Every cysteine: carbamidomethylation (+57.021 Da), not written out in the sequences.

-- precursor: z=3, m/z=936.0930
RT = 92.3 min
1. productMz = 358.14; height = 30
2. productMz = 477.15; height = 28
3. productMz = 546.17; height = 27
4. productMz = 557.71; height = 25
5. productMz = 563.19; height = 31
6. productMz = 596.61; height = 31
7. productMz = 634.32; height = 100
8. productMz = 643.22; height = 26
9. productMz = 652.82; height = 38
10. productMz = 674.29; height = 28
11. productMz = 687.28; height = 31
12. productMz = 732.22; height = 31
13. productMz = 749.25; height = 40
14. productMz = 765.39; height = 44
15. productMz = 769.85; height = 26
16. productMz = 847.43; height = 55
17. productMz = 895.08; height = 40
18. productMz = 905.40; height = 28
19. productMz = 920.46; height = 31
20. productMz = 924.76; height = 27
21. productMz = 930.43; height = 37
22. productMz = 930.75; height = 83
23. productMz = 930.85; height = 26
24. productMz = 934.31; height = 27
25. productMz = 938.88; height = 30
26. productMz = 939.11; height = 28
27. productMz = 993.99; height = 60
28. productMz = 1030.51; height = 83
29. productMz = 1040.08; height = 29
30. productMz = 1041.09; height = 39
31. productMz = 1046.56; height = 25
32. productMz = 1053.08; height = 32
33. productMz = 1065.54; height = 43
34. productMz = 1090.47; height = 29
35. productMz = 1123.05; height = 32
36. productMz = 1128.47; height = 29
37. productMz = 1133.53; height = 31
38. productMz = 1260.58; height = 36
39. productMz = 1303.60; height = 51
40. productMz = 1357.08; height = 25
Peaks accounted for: b5-17 = 546.17 | b5 = 563.19 | b7-17 = 732.22 | b7 = 749.25 | y14^2 = 765.39 | y16^2 = 920.46 | precursor-17^3 = 930.43 | y17^2 = 993.99 | y10 = 1030.51 | y12 = 1303.60
Peptide candidates:
#1 SNSNCDAAFFYLLCLSTGHPFEGAK: 0.90
Mods: only the fixed ones
Error: +1.6 ppm
Share of listed intensity explained: 29%
Cleavages seen: 7 of 24
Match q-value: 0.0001
Protein match: PIN domain-containing protein (XAT740_LOCUS2822, A0A813SL44)
Residues whose order the peaks leave open: S1-C5, D6-A7, F10-Y11, C14-L15, S16-K25

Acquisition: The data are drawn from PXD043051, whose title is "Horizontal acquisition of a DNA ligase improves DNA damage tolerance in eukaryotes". The sample comes from Adineta vaga. Conditions of this sample: material: whole animal soluble protein extract. Enzymatic digestion was performed using trypsin. Instrument | timsTOF Pro.